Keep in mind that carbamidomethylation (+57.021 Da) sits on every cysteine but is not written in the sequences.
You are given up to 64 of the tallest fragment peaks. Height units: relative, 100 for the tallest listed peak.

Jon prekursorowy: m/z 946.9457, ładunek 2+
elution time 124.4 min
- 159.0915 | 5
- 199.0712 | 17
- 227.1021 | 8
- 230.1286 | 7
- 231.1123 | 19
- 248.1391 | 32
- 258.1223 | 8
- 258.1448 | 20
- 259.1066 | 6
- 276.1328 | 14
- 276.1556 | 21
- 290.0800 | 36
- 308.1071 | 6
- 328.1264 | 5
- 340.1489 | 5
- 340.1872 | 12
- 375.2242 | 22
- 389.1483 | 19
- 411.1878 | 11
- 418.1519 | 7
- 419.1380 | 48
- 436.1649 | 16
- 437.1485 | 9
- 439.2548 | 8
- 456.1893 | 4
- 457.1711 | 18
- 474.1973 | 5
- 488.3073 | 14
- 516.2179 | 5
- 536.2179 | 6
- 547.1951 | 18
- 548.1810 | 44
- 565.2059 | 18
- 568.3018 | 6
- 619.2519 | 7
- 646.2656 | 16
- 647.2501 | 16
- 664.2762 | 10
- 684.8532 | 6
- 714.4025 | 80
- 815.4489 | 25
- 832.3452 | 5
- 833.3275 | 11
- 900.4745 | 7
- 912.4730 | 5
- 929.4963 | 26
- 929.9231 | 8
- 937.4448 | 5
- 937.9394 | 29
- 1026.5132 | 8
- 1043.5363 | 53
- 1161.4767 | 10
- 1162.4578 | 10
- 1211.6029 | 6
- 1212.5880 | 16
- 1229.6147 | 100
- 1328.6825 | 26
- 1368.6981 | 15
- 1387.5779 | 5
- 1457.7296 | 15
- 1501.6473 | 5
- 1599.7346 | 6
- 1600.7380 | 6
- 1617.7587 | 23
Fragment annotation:
| m/z | ion |
|---|---|
| 276.1556 | y2 |
| 375.2242 | y3 |
| 488.3073 | y4 |
| 714.4025 | y6 |
| 815.4489 | y7 |
| 929.4963 | y8 |
| 1043.5363 | y9 |
| 1229.6147 | y10 |
| 1328.6825 | y11 |
| 1457.7296 | y12 |
| 276.1328 | b2 |
| 436.1649 | b3 |
| 565.2059 | b4 |
| 664.2762 | b5 |
| 258.1448 | y2-H2O |
| 912.4730 | y8-NH3 |
| 1026.5132 | y9-NH3 |
| 1211.6029 | y10-H2O |
| 1212.5880 | y10-NH3 |
| 258.1223 | b2-H2O |
| 259.1066 | b2-NH3 |
| 418.1519 | b3-H2O |
| 419.1380 | b3-NH3 |
| 547.1951 | b4-H2O |
| 548.1810 | b4-NH3 |
| 646.2656 | b5-H2O |
| 647.2501 | b5-NH3 |
| 832.3452 | b6-H2O |
| 833.3275 | b6-NH3 |
| 1161.4767 | b9-H2O |
| 1162.4578 | b9-NH3 |
| 1387.5779 | b11-H2O |
| 1501.6473 | b12-NH3 |
| 1599.7346 | b13-H2O |
| 248.1391 | a2 |
| 937.9394 | p-H2O²⁺ |
| 227.1021 | internal PE |
| 290.0800 | internal CE |
| 308.1071 | internal FC |
| 340.1872 | internal PEL |
| 389.1483 | internal CEV |
| 437.1485 | internal FCE |
| 439.2548 | internal PELV |
| 516.2179 | internal WNNT |
| 536.2179 | internal FCEV |
| 568.3018 | internal PELVE |
| 159.0915 | imm. W |
| 1600.7380 | b13-H2O iso1 |
Proposed sequence: QFCEVWNNTPELVEK
ID confidence: 99%
Formula: C84H125N21O27S | Mass error: -0.3 ppm | Backbone bonds with an ion: 11 of 14 | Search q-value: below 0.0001 | From protein: SCP2 domain-containing protein (aq_026, O66445)

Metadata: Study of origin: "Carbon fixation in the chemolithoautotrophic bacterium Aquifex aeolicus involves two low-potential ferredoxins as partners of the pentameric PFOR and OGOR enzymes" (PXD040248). Sample species: Aquifex aeolicus. Recorded for this sample: strain: VF5; material: cells; medium: SME mineral medium with thiosulfate under H2/CO2; time: late exponential phase; extract: total protein extract (5% SDS), S-Trap digestion. Protein digestion was performed with trypsin. These are HCD spectra acquired on Q Exactive.